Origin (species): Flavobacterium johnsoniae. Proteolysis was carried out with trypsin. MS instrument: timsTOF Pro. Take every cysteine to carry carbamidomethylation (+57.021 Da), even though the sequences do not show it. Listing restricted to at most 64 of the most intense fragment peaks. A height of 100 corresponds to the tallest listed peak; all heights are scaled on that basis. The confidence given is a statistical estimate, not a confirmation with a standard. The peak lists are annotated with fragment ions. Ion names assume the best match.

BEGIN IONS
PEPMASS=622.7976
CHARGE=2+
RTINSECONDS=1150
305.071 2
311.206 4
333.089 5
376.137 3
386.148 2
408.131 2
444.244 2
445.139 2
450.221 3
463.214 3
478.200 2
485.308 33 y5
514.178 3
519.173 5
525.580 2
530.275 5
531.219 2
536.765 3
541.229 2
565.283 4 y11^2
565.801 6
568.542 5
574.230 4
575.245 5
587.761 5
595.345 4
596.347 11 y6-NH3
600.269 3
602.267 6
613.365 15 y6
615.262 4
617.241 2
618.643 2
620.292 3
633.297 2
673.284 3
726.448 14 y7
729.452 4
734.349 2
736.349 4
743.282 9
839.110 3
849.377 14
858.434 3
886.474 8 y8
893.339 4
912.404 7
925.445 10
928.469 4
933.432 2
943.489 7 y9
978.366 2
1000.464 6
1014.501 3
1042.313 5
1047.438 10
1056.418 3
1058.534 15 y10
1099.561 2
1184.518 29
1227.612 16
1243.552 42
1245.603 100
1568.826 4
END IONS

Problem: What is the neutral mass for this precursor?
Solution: Computed: 1243.581 Da. Method: (m/z − 1.00728) × 2.

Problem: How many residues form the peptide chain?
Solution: Residues: 12.

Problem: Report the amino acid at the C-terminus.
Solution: K, lysine.

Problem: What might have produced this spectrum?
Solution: DAN[Deamidated]GCIQPAAVK (very strong)

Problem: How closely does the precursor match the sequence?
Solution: -4.8 ppm, based on a calculated m/z of 622.8006.

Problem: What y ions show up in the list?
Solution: y5, y6, y7, y8, y9, y10 and y11.

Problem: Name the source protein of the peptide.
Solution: SprB (sprB, A1E5U5), residues 3433 to 3444.

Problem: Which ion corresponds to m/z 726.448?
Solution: The ion y7 accounts for m/z 726.448: the last 7 residues (IQPAAVK), charge 1+.